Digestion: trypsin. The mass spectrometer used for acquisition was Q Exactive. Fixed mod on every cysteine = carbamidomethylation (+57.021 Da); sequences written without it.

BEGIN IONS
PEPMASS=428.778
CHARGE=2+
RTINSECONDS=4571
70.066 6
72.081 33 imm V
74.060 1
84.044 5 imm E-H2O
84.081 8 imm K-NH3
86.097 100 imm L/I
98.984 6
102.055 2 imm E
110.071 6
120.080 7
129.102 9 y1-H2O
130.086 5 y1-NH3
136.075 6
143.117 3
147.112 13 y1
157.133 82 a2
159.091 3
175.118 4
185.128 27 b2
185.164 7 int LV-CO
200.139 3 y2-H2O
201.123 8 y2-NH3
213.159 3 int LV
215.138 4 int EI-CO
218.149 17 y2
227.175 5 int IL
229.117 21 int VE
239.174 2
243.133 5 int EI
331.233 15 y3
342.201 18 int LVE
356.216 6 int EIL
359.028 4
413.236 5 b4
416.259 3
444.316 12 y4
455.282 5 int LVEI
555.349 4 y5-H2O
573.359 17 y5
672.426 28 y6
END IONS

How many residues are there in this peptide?
A total of 8 residues.

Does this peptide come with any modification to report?
No, none.

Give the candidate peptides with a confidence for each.
ALVEILAK [confident, 99%]